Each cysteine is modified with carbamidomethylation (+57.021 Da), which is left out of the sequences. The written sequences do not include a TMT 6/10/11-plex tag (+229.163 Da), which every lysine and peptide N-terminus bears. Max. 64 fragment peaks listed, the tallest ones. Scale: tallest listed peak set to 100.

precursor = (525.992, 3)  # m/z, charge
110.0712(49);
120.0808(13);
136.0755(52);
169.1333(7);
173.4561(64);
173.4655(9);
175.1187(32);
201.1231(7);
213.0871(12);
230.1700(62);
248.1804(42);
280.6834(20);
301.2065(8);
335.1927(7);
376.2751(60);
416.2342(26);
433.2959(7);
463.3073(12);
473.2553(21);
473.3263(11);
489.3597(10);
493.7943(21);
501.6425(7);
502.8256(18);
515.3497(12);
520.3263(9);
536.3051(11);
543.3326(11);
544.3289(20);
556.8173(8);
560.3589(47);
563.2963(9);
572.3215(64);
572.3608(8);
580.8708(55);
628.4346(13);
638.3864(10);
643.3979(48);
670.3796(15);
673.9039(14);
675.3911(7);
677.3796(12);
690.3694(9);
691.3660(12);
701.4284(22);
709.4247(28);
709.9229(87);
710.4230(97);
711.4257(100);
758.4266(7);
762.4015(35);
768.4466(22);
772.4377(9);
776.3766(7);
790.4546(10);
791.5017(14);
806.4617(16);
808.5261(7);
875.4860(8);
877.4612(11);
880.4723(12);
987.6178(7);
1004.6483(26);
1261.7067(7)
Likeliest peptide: ADGVPVYLKR, 99%
Modified residues: only the fixed ones | Theoretical neutral mass: 1574.9550 Da | Intensity explained: 33% | Bonds covered: 6 of 9 | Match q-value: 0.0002 | Protein's organism: Homo sapiens | Measured neutral mass: 1574.954 Da | Order taken from the database: P5-V6, Y7-K9
Ion assignments:
572.3215 → b4
230.1700 → tag ion
580.8708 → y8(2+)
136.0755 → Imm-Y
175.1187 → y1
1004.6483 → y6
416.2342 → b2
701.4284 → b9(2+)
768.4466 → b6
473.2553 → b3
544.3289 → a4
502.8256 → y6(2+)
791.5017 → y4-17
628.4346 → y3-17
515.3497 → y2-17
638.3864 → y9(2+)
572.3608 → y8-17(2+)
301.2065 → b1
808.5261 → y4
987.6178 → y6-17

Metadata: Sample organism: Homo sapiens. Enzyme: trypsin. MS instrument: Orbitrap Fusion | fragmentation: HCD.